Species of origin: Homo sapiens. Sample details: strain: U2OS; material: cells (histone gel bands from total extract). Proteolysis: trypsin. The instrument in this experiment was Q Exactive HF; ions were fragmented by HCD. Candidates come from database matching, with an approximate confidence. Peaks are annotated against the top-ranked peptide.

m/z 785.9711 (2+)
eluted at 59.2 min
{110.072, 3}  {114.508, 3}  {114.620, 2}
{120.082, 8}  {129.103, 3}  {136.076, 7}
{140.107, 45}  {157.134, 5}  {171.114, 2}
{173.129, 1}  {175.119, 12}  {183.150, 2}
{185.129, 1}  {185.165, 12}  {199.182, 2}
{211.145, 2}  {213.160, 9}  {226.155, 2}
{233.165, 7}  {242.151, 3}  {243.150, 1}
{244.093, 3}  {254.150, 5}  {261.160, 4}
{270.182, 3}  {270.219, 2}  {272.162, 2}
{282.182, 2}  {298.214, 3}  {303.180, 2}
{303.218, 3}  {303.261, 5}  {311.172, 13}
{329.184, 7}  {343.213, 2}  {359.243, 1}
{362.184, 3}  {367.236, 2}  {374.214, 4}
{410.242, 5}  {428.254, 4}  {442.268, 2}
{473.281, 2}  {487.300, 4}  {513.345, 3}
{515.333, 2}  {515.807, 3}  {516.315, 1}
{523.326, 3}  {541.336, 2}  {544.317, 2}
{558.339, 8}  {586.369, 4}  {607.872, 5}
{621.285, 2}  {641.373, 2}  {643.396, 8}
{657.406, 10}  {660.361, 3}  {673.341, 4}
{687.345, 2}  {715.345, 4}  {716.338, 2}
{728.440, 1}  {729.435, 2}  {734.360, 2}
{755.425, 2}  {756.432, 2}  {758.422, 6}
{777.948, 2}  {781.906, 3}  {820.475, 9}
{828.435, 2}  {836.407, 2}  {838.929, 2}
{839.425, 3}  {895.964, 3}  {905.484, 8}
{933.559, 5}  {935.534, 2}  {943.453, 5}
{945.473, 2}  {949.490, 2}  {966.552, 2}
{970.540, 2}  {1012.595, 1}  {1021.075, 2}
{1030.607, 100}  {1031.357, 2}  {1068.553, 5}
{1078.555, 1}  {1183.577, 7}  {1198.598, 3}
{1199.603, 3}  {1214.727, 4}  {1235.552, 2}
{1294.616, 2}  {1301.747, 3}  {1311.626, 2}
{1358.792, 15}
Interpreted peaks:
136.076 immonium Y
157.134 AL-CO internal
171.114 VA internal
175.119 y1
183.150 PL-CO internal
185.129 AL internal
185.165 a2
211.145 PL internal
213.160 b2
254.150 SK(prop)-H2O internal
270.182 b3
272.162 SK(prop) internal
282.182 K(prop)P internal
303.180 y2
311.172 GSK(prop)-H2O internal
329.184 GSK(prop) internal
367.236 b7-H2O++
374.214 y3
428.254 VGSK(prop) internal
473.281 PLYV internal
487.300 y4
513.345 a5
515.807 y9++
523.326 b5-H2O
541.336 b5
544.317 PLYVA internal
558.339 y5
607.872 y10++
657.406 y6
729.435 y13++
820.475 y7
933.559 y8
1030.607 y9
1214.727 y10
1301.747 y11
1358.792 y12
Assignment: IVGSK(prop)PLYVALAQR (probable, 90%)
Modifications: propionylation on K5
Formula: C73H123N19O19
Monoisotopic mass: 1569.9243 Da
Precursor error: +2.2 ppm
Explained intensity: 55%
Cleavages seen: 13 of 13
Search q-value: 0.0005
Source protein: Polyadenylate-binding protein 4 (PABPC4, Q13310)
Protein's organism: Homo sapiens
Stretches of unproven order: none